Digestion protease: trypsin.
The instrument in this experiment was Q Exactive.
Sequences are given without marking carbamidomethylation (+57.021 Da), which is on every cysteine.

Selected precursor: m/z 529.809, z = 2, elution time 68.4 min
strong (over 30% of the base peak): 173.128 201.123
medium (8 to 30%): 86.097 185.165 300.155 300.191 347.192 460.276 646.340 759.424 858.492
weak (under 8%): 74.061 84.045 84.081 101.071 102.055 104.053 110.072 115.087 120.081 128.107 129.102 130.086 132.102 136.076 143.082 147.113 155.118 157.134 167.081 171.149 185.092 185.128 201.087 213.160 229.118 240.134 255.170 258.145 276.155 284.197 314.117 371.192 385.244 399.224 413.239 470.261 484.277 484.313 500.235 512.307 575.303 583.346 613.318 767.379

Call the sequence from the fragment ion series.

Given a precursor m/z of 529.809 and a charge of 2+, the neutral mass equals 1057.603 Da.

The y series goes from the C-terminus, and its starting value is water plus a proton (19.018):
y1 147.113: +128.095 = K
y2 276.155: +129.042 = E
y3 347.192: +71.037 = A
y4 460.276: +113.084 = L/I
y5 575.303: +115.027 = D
y6 646.340: +71.037 = A
y7 759.424: +113.084 = L/I
y8 858.492: +99.068 = V
MH+ - last y ion: 200.12 = possibly L/I + S, or T + V

From a start of one proton (1.007), the b ions read from the N-terminal end:
b2 201.123: +200.116 = possibly L/I + S, or T + V
b3 300.191: +99.068 = V
b5 484.313: +184.122 = possibly A + L/I

These steps get as far as (200.116 Da)VLADLAEK, leaving the gaps open. Read L as L or I.

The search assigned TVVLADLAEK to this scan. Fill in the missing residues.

Gap 200.116 -> TV (200.116)
Whole peptide: calculated 1057.602 Da, measured 1057.603.

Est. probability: 0.99
Peaks accounted for: a1 (74.061), E-H2O immonium (84.045), K-NH3 immonium (84.081), L/I immonium (86.097), E immonium (102.055), y1-H2O (129.102), y1-NH3 (130.086), y1 (147.113), int LA-CO (157.134), a2 (173.128), int LA (185.128), int VL-CO (185.165), int AE (201.087), b2 (201.123), int VL (213.160), int DL (229.118), y2-H2O (258.145), y2 (276.155), int VLA (284.197), int LAD (300.155), b3 (300.191), y3 (347.192), int ADLA (371.192), int VLAD (399.224), int LADL (413.239), y4 (460.276), b5 (484.313), y5 (575.303), y6 (646.340), y7 (759.424), y8 (858.492)